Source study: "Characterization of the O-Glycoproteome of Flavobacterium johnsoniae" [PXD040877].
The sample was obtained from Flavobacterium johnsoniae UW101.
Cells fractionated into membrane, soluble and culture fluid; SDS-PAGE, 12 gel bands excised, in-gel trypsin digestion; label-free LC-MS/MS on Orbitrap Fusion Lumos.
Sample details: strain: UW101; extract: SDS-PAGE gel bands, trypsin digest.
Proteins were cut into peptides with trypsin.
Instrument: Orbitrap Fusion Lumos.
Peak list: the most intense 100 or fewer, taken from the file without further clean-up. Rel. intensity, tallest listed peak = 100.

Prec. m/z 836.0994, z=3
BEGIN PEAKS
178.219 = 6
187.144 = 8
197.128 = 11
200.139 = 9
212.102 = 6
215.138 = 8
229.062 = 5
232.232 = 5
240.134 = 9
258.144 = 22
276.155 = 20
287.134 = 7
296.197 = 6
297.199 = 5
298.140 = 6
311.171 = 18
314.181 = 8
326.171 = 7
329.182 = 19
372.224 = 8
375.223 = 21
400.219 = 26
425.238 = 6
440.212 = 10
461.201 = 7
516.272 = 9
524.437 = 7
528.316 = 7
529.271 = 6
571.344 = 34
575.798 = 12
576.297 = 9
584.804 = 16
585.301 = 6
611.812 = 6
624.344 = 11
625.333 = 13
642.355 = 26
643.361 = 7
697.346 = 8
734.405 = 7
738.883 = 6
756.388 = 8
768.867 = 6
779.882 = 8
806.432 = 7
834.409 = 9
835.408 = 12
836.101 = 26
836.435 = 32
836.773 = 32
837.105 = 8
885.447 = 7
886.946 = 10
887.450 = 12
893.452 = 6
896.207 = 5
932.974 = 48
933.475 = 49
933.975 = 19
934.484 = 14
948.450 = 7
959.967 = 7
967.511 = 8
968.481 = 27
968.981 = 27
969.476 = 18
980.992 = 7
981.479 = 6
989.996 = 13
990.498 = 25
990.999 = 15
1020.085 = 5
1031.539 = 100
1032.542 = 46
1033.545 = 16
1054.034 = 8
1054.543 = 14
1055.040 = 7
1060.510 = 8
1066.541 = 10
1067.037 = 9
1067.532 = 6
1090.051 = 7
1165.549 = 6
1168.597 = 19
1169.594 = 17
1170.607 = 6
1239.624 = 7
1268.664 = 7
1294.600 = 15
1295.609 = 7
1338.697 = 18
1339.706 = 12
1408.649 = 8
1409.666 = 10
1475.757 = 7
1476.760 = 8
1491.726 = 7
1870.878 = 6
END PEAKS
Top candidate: ITNAKNPLDNSAVHPEAYPVVEK, 99%
PTMs: none
Matched intensity: 84%
Cleavages seen: 14 of 22
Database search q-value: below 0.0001
Source protein: RNA binding S1 domain protein (Fjoh_1021, A5FL63)
Residues: 542-564
Taxon: Flavobacterium johnsoniae
Residues whose order the peaks leave open: I1-T2, P7-D9, N10-S11, P15-A17, P19-V20, E22-K23
Peak assignments:
187.144: a2
197.128: b2-H2O
200.139: int AK
212.102: int NP
215.138: b2
258.144: y2-H2O
276.155: y2
287.134: int TNA
296.197: int PVV
298.140: int PEA
311.171: b3-H2O
314.181: int NAK
326.171: int PLD
329.182: b3
372.224: a4
375.223: y3
400.219: b4
425.238: int PVVE
440.212: int NPLD
461.201: int PEAY
516.272: y9(2+)
528.316: b5
571.344: y5
575.798: b11-H2O(2+)
576.297: b11-H2O(2+)+i
584.804: b11(2+)
585.301: b11(2+)+i
611.812: b12-NH3(2+)
624.344: b6-H2O
625.333: b6-NH3
642.355: b6
643.361: b6+i
734.405: y6
836.101: p(3+)
836.435: p(3+)+i
836.773: p(3+)+2i
837.105: p(3+)+3i
886.946: b17(2+)
887.450: b17(2+)+i
932.974: y17(2+)
933.475: y17(2+)+i
933.975: y17(2+)+2i
934.484: y17(2+)+3i
959.967: b18-NH3(2+)
967.511: b9
968.481: b18(2+)
968.981: b18(2+)+i
969.476: b18(2+)+2i
980.992: y18-H2O(2+)
981.479: y18-NH3(2+)
989.996: y18(2+)
990.498: y18(2+)+i
990.999: y18(2+)+2i
1031.539: y9
1032.542: y9+i
1033.545: y9+2i
1054.034: y19(2+)
1054.543: y19(2+)+i
1055.040: y19(2+)+2i
1066.541: b20(2+)
1067.037: b20(2+)+i
1067.532: b20(2+)+2i
1168.597: b11
1169.594: b11+i
1170.607: b11+2i
1239.624: b12
1338.697: b13
1339.706: b13+i
1475.757: b14
1476.760: b14+i